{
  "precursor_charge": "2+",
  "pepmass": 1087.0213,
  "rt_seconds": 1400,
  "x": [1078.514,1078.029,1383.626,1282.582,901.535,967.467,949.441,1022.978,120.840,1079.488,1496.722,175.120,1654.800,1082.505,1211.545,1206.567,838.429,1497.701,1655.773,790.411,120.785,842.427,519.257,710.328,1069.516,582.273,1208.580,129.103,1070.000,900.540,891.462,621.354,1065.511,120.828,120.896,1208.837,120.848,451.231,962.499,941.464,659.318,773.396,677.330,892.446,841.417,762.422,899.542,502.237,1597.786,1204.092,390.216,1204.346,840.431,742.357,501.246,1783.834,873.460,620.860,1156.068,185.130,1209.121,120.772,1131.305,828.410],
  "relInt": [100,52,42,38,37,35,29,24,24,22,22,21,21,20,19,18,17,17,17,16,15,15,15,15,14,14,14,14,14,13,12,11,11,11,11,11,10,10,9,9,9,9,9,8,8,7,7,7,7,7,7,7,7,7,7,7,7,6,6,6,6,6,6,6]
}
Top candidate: KFNEGTLTAEDEKQMFER [0.99]
Mods: none
Formula: C93H145N25O33S
Calculated mass: 2172.0157 Da
Precursor mass error: +5.7 ppm
Intensity explained: 62%
Cleavages seen: 16 of 17
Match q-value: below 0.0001
Organism: Methanococcus maripaludis
Labelled peaks:
m/z 175.120: y1
m/z 390.216: b3
m/z 451.231: y3
m/z 501.246: b4-H2O
m/z 502.237: b4-NH3
m/z 519.257: b4
m/z 582.273: y4
m/z 659.318: b6-H2O
m/z 677.330: b6
m/z 710.328: y5
m/z 762.422: a7
m/z 773.396: b7-NH3
m/z 790.411: b7
m/z 838.429: y6
m/z 873.460: b8-H2O
m/z 891.462: b8
m/z 949.441: y16++
m/z 962.499: b9
m/z 967.467: y7
m/z 1022.978: y17++
m/z 1078.029: p-H2O++
m/z 1078.514: p-NH3++
m/z 1082.505: y8
m/z 1206.567: b11
m/z 1211.545: y9
m/z 1282.582: y10
m/z 1383.626: y11
m/z 1496.722: y12
m/z 1597.786: y13
m/z 1654.800: y14
m/z 1783.834: y15

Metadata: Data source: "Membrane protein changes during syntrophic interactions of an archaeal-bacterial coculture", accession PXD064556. Species in the dataset: Nitratidesulfovibrio vulgaris str. Hildenborough and Methanococcus maripaludis S2. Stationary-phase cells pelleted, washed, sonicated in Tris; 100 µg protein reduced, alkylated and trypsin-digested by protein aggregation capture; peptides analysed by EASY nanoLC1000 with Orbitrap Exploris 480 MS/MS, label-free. Digestion enzyme: trypsin. Mass spectrometer: Orbitrap Exploris 480. Fragmentation method: HCD.